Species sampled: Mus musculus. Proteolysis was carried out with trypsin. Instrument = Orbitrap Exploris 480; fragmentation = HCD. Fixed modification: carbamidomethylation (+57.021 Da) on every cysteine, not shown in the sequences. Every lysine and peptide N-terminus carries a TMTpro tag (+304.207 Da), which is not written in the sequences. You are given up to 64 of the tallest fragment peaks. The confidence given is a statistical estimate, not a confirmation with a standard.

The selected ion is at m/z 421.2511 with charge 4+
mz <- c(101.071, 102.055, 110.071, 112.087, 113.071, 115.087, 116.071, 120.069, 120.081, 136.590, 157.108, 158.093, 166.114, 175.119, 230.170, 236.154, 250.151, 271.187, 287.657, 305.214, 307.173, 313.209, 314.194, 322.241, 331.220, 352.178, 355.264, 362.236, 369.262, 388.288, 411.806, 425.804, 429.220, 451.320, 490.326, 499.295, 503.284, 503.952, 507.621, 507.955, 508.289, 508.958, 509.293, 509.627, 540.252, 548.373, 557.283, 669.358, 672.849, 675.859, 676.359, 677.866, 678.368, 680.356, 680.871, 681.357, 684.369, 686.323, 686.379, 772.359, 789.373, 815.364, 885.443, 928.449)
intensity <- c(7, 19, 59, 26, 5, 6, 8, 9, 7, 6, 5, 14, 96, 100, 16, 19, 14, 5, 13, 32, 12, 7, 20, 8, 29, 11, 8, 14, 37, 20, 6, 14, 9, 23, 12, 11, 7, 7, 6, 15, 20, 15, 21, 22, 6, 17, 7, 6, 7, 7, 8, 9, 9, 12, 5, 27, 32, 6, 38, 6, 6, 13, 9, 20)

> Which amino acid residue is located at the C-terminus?
It is arginine (R).

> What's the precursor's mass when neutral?
Neutral mass = 4 × (m/z − 1.00728) = 1680.975 Da.

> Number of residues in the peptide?
8 residues.

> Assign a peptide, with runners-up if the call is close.
#1 KLEEQDRR (confidence 0.99)

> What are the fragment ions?
175.119 [y1 +R], 331.220 [y2 +R], 166.114 [y2^2], 287.657 [y4^2 +QD], 352.178 [y5^2 +E], 369.262 [b1^2 +K], 425.804 [b2^2 +L], 490.326 [b3^2 +E], 157.108 [y1-18], 158.093 [y1-17], 313.209 [y2-18], 314.194 [y2-17], 429.220 [y3-17], 557.283 [y4-17], 686.323 [y5-17], 815.364 [y6-17], 928.449 [y7-17], 101.071 [Imm-Q], 102.055 [Imm-E], 112.087 [Imm-R-17], 305.214 [tag ion]